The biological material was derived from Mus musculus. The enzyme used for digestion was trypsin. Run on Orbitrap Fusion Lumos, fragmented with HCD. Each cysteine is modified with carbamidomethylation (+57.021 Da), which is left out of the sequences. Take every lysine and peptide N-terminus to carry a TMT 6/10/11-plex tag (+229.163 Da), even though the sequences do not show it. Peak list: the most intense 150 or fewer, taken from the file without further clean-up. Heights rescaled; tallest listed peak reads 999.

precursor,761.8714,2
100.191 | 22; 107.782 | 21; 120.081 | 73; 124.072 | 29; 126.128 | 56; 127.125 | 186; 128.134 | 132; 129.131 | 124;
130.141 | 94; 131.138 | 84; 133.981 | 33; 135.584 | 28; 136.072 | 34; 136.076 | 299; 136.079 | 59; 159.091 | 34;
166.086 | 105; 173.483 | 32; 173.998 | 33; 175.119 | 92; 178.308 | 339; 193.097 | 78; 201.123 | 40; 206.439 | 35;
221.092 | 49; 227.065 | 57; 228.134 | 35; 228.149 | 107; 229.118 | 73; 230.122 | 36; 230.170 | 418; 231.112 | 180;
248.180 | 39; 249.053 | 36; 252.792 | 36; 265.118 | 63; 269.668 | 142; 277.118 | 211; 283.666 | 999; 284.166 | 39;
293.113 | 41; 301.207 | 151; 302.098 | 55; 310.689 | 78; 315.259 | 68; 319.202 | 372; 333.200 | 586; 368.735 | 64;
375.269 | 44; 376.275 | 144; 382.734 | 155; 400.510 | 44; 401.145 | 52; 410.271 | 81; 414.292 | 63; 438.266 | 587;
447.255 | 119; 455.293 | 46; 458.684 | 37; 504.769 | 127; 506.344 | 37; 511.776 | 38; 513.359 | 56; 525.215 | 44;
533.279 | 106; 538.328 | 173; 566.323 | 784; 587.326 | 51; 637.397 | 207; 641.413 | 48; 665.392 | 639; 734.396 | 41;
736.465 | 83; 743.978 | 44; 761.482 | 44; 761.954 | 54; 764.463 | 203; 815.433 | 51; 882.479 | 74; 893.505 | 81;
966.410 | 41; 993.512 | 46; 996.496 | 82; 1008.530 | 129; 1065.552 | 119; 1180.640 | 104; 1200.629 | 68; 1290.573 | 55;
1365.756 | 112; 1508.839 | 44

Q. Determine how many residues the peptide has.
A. 11 residues.

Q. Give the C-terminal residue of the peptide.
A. Phenylalanine [F].

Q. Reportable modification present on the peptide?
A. No.

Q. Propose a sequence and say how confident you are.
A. AHQVVEDGYEF (99%)

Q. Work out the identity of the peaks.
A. 566.323: b3, 665.392: b4, 438.266: b2, 230.170: intact tag, 136.076: immonium Y, 277.118: y2-H2O, 637.397: a4, 764.463: b5, 127.125: tag reporter, 538.328: a3, 382.734: b5++, 301.207: b1, 128.134: tag reporter, 1008.530: b7, 504.769: b7++, 129.131: tag reporter, 1065.552: b8, 447.255: b6++, 533.279: b8++, 166.086: y1, 130.141: tag reporter, 131.138: tag reporter, 736.465: a5, 410.271: a2, 893.505: b6, 193.097: internal-GY-CO, 120.081: immonium F, 229.118: internal-VE, 265.118: internal-YE-CO, 126.128: tag reporter, 302.098: internal-EDG, 221.092: internal-GY, 293.113: internal-YE, 201.123: internal-VE-CO, 228.134: internal-QV